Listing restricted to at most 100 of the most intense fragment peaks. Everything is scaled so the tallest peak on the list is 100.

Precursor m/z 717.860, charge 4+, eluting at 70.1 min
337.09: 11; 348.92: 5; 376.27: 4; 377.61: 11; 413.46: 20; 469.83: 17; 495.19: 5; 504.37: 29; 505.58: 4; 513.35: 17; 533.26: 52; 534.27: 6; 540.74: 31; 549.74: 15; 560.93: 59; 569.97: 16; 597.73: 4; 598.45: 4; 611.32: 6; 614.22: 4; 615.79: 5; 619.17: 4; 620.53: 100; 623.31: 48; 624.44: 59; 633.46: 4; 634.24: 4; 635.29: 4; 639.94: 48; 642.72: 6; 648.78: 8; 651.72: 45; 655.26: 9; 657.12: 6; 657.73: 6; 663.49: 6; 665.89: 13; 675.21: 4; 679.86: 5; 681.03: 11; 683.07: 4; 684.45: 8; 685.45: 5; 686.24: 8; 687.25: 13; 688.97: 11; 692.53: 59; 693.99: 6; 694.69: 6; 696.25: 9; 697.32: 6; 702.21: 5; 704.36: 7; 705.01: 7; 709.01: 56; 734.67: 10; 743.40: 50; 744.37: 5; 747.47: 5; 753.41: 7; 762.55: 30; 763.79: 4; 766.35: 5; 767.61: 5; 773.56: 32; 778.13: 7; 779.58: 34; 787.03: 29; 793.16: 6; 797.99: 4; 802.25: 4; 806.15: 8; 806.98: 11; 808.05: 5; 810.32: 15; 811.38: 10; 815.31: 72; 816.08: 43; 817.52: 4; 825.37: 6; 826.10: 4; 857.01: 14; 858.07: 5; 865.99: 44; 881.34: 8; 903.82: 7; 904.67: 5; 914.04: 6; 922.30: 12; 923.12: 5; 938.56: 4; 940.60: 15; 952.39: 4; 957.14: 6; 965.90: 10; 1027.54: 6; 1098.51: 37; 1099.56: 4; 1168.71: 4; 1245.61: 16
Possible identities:
* [TMT6plex]-TPAALAALSLTGSGT[Phospho]PPTAANYPSSSR: 85%
Theoretical neutral mass: 2867.4269 Da | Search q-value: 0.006 | Precursor neutral mass: 2867.411 Da
Annotation: {"y(16)++": 815.31, "b(13)++": 692.53, "y(12)++": 624.44, "y(5)": 533.26, "y(14)++": 743.40, "y(17)++": 865.99, "b(15)-H3PO4++": 762.55, "y(15)++": 787.03, "b(7)++": 413.46, "b(8)++": 469.83, "b(9)++": 513.35, "y(7)": 810.32, "y(17)-H2O++": 857.01, "y(13)-H3PO4++": 665.89, "y(18)++": 922.30, "y(19)++": 965.90, "y(6)": 696.25, "y(8)": 881.34, "y(5) M+1": 534.27, "b(7)": 825.37, "y(16)-H3PO4++": 766.35, "y(9)": 952.39, "b(8)": 938.56}

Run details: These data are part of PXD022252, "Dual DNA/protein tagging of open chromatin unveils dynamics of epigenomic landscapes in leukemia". Species sampled: Homo sapiens. The sample: material: nuclear lysate; extract: streptavidin enrichment of biotin-tagged chromatin proteins. Enzyme used for proteolysis: trypsin. Instrument: LTQ Orbitrap (fragmentation by CID). Fragments were measured at unit resolution, so match them within 0.5 m/z.